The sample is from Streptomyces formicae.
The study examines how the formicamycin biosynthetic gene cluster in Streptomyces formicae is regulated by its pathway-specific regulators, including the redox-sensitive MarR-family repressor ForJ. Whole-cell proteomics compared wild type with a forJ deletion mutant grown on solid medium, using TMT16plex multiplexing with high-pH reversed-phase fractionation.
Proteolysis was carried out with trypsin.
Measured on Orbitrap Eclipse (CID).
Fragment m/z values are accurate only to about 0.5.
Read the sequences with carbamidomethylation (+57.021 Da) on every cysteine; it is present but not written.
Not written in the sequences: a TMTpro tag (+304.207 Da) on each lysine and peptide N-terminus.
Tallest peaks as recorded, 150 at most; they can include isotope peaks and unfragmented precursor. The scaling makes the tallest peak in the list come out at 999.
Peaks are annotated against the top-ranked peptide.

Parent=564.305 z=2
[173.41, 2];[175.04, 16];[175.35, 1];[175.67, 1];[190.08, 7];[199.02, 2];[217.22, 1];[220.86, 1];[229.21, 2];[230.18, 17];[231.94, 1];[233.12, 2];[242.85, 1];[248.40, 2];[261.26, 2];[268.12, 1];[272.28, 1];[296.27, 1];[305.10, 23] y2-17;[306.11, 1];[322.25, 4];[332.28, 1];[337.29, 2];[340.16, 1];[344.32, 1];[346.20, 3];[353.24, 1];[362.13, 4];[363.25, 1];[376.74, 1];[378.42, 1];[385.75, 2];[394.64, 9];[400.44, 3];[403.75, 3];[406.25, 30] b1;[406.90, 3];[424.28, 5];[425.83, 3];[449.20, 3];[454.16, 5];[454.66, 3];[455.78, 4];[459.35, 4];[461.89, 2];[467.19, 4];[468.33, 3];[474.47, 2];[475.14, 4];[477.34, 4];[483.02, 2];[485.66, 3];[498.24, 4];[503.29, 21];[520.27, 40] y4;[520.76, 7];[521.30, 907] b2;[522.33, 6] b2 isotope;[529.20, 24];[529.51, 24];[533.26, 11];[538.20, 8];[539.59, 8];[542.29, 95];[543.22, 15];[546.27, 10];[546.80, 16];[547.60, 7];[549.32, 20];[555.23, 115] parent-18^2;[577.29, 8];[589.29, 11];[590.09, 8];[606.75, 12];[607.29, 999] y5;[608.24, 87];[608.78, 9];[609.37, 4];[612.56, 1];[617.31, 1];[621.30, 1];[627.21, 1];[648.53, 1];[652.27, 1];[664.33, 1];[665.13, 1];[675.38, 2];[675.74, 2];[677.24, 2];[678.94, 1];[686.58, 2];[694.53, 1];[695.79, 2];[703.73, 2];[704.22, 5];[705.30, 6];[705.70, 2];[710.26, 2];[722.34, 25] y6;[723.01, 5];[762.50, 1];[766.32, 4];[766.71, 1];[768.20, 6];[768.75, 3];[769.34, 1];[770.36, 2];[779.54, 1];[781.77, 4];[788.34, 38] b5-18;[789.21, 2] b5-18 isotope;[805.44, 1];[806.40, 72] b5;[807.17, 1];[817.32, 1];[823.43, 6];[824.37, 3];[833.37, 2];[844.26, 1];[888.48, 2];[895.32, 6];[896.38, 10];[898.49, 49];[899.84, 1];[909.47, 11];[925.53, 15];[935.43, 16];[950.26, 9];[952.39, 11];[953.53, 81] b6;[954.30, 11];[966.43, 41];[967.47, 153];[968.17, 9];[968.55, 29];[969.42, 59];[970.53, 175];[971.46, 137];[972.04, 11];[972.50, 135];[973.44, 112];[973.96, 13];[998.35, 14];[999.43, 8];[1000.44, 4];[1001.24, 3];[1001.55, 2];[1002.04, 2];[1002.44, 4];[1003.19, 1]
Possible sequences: {"TDSPTFR": "confident, 99%"}
PTMs: only the fixed ones | Theoretical neutral mass: 1126.5943 Da | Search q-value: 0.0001 | From protein: Uracil phosphoribosyltransferase (upp, A0ABY3WU00) | Position in protein: 23-29 | Protein's organism: Streptomyces formicae | Observed mass: 1126.595 Da